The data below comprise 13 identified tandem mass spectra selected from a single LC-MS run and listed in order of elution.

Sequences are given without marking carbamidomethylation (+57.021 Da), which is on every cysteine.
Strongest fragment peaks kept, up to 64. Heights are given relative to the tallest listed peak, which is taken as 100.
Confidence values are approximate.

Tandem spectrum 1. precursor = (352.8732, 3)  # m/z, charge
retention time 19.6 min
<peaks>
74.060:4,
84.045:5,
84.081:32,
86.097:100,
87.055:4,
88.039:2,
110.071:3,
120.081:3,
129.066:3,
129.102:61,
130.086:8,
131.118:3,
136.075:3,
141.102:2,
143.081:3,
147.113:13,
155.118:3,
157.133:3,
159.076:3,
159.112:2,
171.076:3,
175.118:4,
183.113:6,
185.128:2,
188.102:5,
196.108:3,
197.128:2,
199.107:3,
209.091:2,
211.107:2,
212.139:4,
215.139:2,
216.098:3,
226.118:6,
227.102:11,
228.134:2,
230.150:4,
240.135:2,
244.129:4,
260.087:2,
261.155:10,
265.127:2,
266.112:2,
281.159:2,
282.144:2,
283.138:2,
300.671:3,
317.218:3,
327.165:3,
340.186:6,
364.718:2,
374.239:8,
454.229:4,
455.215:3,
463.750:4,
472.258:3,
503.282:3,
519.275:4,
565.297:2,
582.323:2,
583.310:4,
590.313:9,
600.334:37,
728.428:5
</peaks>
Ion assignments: y1 = 147.11, y1²⁺ = 74.06, y2 = 261.16, y3 = 374.24, y4 = 503.28, y5 = 600.33, y5²⁺ = 300.67, y6 = 728.43, y6²⁺ = 364.72, y8²⁺ = 472.26, b2 = 228.13, y1-H2O = 129.10, y1-NH3 = 130.09, y2-NH3 = 244.13, y5-H2O = 582.32, y5-NH3 = 583.31, y8-NH3²⁺ = 463.75, b2-NH3 = 211.11, int(NT-CO) = 188.10, int(PE-CO) = 199.11, int(PE-H2O) = 209.09, int(TK-H2O) = 212.14, int(NT) = 216.10, int(PE) = 227.10, int(TK) = 230.15, int(PEL) = 340.19, int(PELN) = 454.23, imm. E-H2O = 84.05, imm. K-NH3 = 84.08, imm. L/I = 86.10, imm. N = 87.06
First choice: LNTKPELNK
Chance of being right: 0.99

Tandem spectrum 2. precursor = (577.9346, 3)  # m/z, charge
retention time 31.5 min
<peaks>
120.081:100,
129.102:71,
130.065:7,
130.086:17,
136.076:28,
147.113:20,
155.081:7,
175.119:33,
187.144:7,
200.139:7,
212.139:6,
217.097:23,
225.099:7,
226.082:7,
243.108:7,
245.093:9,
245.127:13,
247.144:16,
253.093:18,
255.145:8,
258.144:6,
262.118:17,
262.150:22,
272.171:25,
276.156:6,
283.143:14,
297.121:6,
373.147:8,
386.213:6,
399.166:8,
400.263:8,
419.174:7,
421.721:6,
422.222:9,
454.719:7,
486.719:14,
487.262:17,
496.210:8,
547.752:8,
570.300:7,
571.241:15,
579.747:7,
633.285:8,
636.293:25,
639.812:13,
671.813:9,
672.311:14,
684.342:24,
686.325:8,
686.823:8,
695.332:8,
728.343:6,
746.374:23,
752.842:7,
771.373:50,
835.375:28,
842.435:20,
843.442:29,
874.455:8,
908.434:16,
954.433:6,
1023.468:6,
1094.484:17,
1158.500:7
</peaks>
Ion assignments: y1 = 175.12, y2 = 272.17, y3 = 386.21, y4 = 487.26, y7 = 835.38, y8²⁺ = 486.72, y10 = 1158.50, y10²⁺ = 579.75, y11²⁺ = 636.29, y12²⁺ = 671.81, b2 = 262.12, y2-NH3 = 255.15, y5-CH4SO = 570.30, y6-CH4SO = 684.34, y7-CH4SO = 771.37, y8-CH4SO = 908.43, y8-CH4SO²⁺ = 454.72, y10-CH4SO²⁺ = 547.75, y10-NH3²⁺ = 571.24, y12-CH4SO²⁺ = 639.81, b2-NH3 = 245.09, b3-NH3 = 373.15, imm. F = 120.08, y12²⁺ M+1 = 672.31
First choice: FNQALADHSNM[+15.9949]TNPR
Chance of being right: 0.99

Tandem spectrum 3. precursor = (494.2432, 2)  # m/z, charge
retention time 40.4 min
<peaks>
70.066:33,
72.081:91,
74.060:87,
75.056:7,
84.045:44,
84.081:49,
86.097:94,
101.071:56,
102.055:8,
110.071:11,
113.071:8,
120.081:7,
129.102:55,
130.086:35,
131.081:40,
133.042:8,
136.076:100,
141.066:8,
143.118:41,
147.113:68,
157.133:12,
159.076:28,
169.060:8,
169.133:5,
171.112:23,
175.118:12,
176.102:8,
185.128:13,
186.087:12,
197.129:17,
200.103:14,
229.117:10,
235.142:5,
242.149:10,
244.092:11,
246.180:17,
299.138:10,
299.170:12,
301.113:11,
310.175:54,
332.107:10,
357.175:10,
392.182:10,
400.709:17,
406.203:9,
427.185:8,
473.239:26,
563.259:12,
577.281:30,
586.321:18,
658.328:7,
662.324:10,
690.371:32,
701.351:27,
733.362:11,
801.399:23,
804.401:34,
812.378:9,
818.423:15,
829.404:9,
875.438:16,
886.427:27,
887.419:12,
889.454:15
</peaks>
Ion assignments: y1 = 147.11, y2 = 310.18, y3 = 473.24, y4 = 586.32, y5 = 701.35, y6 = 829.40, y7 = 886.43, b2 = 159.08, y1-H2O = 129.10, y1-NH3 = 130.09, y6-NH3 = 812.38, y6-H2O²⁺ = 406.20, b2-H2O = 141.07, a1 = 74.06, a2 = 131.08, int(GQ) = 186.09, int(DL) = 229.12, int(QD) = 244.09, int(GQD) = 301.11, int(QDL) = 357.18, int(DLY) = 392.18, imm. Q-NH3 = 84.05, imm. K-NH3 = 84.08, imm. L/I = 86.10, imm. Q = 101.07, imm. Y = 136.08
First choice: TGQDLYYK
Chance of being right: 0.99

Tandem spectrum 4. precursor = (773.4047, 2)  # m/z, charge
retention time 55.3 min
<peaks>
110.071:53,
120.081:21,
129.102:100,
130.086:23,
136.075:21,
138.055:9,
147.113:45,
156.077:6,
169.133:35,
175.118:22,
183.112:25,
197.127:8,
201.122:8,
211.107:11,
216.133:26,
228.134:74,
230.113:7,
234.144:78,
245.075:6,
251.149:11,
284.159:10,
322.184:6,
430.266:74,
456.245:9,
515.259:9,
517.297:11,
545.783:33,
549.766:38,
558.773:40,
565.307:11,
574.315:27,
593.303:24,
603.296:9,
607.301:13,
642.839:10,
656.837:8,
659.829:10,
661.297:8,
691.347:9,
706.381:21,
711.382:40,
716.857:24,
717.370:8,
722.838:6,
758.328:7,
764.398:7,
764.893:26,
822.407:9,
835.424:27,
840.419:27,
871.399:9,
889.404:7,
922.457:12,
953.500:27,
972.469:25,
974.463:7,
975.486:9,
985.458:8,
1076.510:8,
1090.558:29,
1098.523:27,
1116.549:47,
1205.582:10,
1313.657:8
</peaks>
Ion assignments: y1 = 147.11, y2 = 234.14, y4 = 430.27, y5 = 517.30, y6 = 574.32, y7 = 711.38, y8 = 840.42, y9 = 953.50, y10 = 1090.56, y10²⁺ = 545.78, y11 = 1205.58, y11²⁺ = 603.30, y12²⁺ = 659.83, y13²⁺ = 716.86, b2 = 228.13, b4 = 456.25, b5 = 593.30, b6 = 706.38, b7 = 835.42, b9²⁺ = 515.26, b10 = 1116.55, b10²⁺ = 558.77, b11²⁺ = 607.30, b12²⁺ = 656.84, y1-H2O = 129.10, y1-NH3 = 130.09, y2-H2O = 216.13, y8-H2O = 822.41, b2-NH3 = 211.11, b10-H2O = 1098.52, b10-H2O²⁺ = 549.77, b13-H2O²⁺ = 691.35, a5 = 565.31, parent-H2O²⁺ = 764.40, parent-NH3²⁺ = 764.89, int(PV-CO) = 169.13, int(PV) = 197.13, int(HL) = 251.15, int(SPV) = 284.16, imm. H = 110.07
First choice: LNLDHLEHGSPVSK
Chance of being right: 0.99

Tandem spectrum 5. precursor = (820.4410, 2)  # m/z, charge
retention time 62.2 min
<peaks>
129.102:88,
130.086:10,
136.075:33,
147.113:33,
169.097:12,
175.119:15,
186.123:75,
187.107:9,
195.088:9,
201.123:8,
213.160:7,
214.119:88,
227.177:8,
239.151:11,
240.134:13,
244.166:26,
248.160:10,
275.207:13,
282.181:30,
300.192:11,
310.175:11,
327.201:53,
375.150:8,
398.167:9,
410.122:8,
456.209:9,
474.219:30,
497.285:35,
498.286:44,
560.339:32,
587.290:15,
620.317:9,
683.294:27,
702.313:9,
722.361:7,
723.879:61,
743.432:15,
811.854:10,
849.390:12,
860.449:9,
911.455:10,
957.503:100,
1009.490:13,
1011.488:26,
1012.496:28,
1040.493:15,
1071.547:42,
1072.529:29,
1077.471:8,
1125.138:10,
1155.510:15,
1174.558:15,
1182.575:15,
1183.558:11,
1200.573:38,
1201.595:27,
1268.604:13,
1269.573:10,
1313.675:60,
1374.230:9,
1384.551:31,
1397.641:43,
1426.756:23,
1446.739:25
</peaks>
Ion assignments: y1 = 147.11, y2 = 275.21, y5 = 560.34, y8 = 860.45, y9 = 957.50, y10 = 1071.55, y11 = 1200.57, y12 = 1313.68, y13 = 1426.76, b2 = 214.12, b3 = 327.20, y1-H2O = 129.10, y1-NH3 = 130.09, y11-H2O = 1182.58, y11-NH3 = 1183.56, b3-NH3 = 310.18, a2 = 186.12, int(ENPG) = 398.17
First choice: NVILENPGQDLGDKK
Chance of being right: 0.90

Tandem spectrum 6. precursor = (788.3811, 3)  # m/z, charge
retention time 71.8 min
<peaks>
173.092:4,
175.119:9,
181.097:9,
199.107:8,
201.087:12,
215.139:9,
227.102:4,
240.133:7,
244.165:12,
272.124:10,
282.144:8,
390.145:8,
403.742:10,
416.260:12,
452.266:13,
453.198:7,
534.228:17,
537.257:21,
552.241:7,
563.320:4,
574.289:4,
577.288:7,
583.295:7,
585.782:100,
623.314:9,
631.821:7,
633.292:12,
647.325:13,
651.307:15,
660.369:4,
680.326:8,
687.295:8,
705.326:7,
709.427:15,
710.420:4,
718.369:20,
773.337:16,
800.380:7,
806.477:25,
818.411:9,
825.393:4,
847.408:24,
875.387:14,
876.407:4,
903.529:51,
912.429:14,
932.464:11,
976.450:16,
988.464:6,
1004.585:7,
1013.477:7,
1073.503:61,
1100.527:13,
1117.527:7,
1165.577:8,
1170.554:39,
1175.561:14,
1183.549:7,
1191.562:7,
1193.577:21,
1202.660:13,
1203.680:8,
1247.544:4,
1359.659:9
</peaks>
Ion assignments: y1 = 175.12, y6 = 647.33, y7 = 718.37, y8 = 847.41, y9 = 976.45, y10 = 1073.50, y10²⁺ = 537.26, y11 = 1170.55, y11²⁺ = 585.78, b5 = 552.24, b6 = 651.31, b11 = 1193.58, b3-H2O = 282.14, b5-H2O = 534.23, b6-H2O = 633.29, b11-H2O = 1175.56, a2 = 215.14, a6 = 623.31, a11 = 1165.58, int(EA-CO) = 173.09, int(PE-CO) = 199.11, int(EA) = 201.09, int(PE) = 227.10, int(EAA) = 272.12, int(PPEE) = 453.20
First choice: ELGHDVKDEGLPPEEAAQMAAR
Chance of being right: 0.90

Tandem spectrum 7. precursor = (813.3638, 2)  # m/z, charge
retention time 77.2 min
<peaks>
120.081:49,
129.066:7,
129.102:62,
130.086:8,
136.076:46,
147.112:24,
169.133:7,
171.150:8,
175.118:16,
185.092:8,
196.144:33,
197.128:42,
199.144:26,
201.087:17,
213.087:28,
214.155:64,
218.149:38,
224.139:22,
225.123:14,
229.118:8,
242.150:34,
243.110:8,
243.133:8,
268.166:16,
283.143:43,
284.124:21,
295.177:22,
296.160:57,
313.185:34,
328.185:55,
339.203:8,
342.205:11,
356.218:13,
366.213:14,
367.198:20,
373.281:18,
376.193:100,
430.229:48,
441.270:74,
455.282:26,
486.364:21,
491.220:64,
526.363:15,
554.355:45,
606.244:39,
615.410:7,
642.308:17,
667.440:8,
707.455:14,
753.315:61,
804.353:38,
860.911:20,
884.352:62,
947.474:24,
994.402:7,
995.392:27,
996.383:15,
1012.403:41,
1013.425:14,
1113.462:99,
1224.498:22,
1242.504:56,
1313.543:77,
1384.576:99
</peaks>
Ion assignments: y1 = 175.12, y4 = 376.19, y5 = 491.22, y6 = 606.24, y7 = 753.32, y8 = 884.35, y9 = 1012.40, y10 = 1113.46, y11 = 1242.50, y12 = 1313.54, y13 = 1384.58, b2 = 242.15, b3 = 313.19, y9-H2O = 994.40, y9-NH3 = 995.39, y11-H2O = 1224.50, b2-H2O = 224.14, b2-NH3 = 225.12, b3-H2O = 295.18, b3-NH3 = 296.16, b4-H2O = 366.21, b4-NH3 = 367.20, a2 = 214.16, parent-H2O²⁺ = 804.35, int(AE) = 201.09, imm. F = 120.08
First choice: QLAAETQMFDDGSGR
Chance of being right: 0.99

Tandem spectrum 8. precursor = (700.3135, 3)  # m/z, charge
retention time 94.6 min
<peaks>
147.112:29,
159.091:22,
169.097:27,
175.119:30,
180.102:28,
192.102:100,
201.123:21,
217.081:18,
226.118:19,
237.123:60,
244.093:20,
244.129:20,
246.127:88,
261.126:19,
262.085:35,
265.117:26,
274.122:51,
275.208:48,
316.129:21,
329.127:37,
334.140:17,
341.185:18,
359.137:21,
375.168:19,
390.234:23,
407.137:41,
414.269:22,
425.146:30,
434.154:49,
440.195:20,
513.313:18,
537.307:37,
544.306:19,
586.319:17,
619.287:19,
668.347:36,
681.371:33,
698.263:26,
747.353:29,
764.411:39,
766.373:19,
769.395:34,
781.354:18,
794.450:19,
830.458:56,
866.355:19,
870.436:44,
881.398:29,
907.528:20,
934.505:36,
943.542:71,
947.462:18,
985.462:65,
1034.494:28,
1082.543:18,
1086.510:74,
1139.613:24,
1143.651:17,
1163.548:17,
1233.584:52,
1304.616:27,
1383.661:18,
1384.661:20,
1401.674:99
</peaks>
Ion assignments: y1 = 147.11, y2 = 275.21, y3 = 390.23, y4 = 537.31, y5 = 668.35, y6 = 769.40, y7 = 870.44, y8 = 985.46, y9 = 1086.51, y10 = 1233.58, y11 = 1304.62, y12 = 1401.67, y13²⁺ = 781.35, b2 = 265.12, b3 = 425.15, b5 = 698.26, b7 = 866.36, y12-H2O = 1383.66, y12-NH3 = 1384.66, b3-H2O = 407.14, a2 = 237.12, int(CPA) = 329.13, int(TTM) = 334.14, int(TCL) = 375.17, int(CLC) = 434.15
First choice: YTCLCPAFTDTTMFDKK
Chance of being right: 0.99

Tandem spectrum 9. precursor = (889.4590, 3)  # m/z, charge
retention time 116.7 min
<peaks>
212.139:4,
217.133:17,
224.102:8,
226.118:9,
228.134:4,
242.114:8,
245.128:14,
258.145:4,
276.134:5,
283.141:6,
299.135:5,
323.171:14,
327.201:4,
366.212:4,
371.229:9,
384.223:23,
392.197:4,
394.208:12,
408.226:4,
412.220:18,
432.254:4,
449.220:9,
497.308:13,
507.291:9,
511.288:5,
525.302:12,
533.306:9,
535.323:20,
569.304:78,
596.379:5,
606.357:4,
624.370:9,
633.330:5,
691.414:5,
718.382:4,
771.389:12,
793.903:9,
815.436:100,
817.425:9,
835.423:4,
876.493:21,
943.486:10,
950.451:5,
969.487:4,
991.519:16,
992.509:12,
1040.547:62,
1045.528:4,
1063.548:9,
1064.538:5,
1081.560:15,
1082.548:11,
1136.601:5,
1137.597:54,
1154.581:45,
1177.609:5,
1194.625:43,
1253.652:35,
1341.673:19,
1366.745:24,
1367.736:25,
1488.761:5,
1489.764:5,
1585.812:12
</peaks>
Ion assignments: y4 = 432.25, y5 = 533.31, y7 = 718.38, y8 = 815.44, y8²⁺ = 408.23, y9 = 943.49, y10 = 1040.55, y11 = 1137.60, y11²⁺ = 569.30, y12 = 1194.63, y13 = 1341.67, y14 = 1488.76, y15 = 1585.81, b5 = 633.33, b9 = 1081.56, y12-NH3 = 1177.61, b8-H2O = 950.45, b9-H2O = 1063.55, b9-NH3 = 1064.54, int(PF-CO) = 217.13, int(PQ) = 226.12, int(PF) = 245.13, int(KE) = 258.15, int(QPG) = 283.14, int(PPQ) = 323.17, int(PFF) = 392.20, int(PFFG) = 449.22, y14 M+1 = 1489.76
First choice: FVKEEFTSIPFFGPPQPGQTGSIR
Chance of being right: 0.99

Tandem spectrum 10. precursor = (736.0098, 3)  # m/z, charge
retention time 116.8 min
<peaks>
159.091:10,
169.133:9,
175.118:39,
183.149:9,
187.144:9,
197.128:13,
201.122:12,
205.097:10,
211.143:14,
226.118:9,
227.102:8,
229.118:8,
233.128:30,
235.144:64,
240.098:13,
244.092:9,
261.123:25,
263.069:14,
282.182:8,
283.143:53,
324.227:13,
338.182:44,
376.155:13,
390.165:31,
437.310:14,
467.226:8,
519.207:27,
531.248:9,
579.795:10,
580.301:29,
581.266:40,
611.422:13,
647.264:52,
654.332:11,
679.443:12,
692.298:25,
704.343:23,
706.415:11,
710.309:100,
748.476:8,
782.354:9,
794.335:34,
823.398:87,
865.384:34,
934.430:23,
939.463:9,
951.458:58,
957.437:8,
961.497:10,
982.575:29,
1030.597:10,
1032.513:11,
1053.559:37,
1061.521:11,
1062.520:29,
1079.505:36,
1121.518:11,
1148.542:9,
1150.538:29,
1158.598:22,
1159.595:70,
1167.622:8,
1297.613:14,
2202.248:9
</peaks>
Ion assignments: y1 = 175.12, y2 = 338.18, y3 = 467.23, y4 = 581.27, y5 = 710.31, y6 = 823.40, y7 = 951.46, y8 = 1079.51, y9 = 1150.54, y10 = 1297.61, y5-H2O = 692.30, y7-NH3 = 934.43, y8-H2O²⁺ = 531.25, y11-H2O²⁺ = 704.34, a2 = 235.14, int(VP-CO) = 169.13, int(VP) = 197.13, int(PY-CO) = 233.13, int(EN) = 244.09, int(PY) = 261.12, int(PYE) = 390.17, int(PYEE) = 519.21, int(PYEEQ) = 647.26, int(PYEEQF) = 794.34
First choice: YVPYEEQFAQQIENEYR
Chance of being right: 0.98

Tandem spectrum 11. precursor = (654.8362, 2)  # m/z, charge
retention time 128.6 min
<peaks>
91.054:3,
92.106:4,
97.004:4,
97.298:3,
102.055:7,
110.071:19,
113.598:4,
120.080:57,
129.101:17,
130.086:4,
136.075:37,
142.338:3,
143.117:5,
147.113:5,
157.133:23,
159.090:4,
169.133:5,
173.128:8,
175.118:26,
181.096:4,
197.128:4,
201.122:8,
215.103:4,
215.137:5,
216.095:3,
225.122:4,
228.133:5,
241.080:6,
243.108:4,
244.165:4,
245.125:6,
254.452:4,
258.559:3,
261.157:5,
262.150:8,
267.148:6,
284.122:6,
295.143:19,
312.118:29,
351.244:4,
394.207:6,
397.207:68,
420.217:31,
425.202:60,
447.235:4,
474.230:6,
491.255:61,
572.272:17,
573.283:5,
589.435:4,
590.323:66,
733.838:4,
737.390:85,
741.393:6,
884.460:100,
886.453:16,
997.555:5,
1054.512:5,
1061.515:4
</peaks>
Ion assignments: y1 = 175.12, y2 = 262.15, y4 = 420.22, y5 = 491.26, y6 = 590.32, y7 = 737.39, y8 = 884.46, b2 = 241.08, b3 = 312.12, b4 = 425.20, b5 = 572.27, y2-NH3 = 245.13, y5-NH3 = 474.23, a3 = 284.12, a4 = 397.21, int(VAG) = 228.13, int(IF) = 261.16, int(FF-CO) = 267.15, int(FF) = 295.14, imm. E = 102.06, imm. F = 120.08
First choice: [-17.0265]-QEAIFFVAGTSR
Chance of being right: 0.99

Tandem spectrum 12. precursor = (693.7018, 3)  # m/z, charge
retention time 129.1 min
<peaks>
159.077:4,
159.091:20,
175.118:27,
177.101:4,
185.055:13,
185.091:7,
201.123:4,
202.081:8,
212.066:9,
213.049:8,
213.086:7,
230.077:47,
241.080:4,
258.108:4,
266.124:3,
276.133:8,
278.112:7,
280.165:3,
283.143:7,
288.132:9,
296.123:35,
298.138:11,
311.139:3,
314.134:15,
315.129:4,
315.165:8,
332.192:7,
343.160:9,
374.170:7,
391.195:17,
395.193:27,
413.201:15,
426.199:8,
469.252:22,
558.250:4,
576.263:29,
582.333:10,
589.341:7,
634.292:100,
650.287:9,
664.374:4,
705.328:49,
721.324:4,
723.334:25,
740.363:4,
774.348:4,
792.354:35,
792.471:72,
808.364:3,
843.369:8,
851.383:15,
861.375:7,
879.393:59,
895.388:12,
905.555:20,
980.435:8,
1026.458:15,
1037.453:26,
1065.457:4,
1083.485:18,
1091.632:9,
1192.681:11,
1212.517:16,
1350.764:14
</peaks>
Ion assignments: y3 = 332.19, y4 = 469.25, y5 = 582.33, y7 = 792.47, y8 = 905.56, y9 = 1091.63, y10 = 1192.68, b2 = 230.08, b3 = 343.16, b2-H2O = 212.07, b2-NH3 = 213.05, a2 = 202.08, a3 = 315.17, int(PLLHQ) = 589.34, imm. W = 159.09
First choice: DNIESAVGTTWLPLLHQGK
Chance of being right: 0.99

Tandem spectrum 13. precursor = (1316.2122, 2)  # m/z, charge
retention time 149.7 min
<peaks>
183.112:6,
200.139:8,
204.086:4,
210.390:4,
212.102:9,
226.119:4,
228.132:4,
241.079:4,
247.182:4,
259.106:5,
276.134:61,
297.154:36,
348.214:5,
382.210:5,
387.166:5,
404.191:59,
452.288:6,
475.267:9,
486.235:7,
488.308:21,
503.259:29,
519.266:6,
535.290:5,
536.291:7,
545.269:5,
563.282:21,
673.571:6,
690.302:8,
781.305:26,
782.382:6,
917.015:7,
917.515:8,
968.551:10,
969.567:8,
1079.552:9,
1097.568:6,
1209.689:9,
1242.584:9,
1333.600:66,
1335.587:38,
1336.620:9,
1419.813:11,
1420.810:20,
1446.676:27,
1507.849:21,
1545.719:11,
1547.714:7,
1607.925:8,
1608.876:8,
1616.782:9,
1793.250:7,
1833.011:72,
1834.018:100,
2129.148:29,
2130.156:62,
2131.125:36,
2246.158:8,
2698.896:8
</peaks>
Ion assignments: y4 = 488.31, y8 = 968.55, y10 = 1209.69, y12 = 1419.81, y14 = 1607.93, y17 = 1833.01, y17²⁺ = 917.02, y20 = 2129.15, b2 = 276.13, b3 = 404.19, b4 = 503.26, b2-NH3 = 259.11, b3-NH3 = 387.17, b4-NH3 = 486.24, b7-NH3 = 782.38, a4 = 475.27, int(PGA) = 226.12, int(PAQ) = 297.15, int(PLLQ) = 452.29, y17²⁺ M+1 = 917.52, y17 M+1 = 1834.02, y20 M+1 = 2130.16
First choice: FQQVPAQPGATSPLLQYFGILLDK
Chance of being right: 0.90

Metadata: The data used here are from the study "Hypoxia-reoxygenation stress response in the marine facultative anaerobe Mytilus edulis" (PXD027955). The sample was obtained from Mytilus edulis. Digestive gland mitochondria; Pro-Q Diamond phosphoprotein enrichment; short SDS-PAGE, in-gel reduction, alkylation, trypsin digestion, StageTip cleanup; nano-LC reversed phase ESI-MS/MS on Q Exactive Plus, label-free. Recorded for this sample: material: digestive gland mitochondria; extract: phosphoprotein enrichment; treatment: hypoxia-reoxygenation (10 min anoxia, 15 min reoxygenation). The proteins underwent trypsin digestion.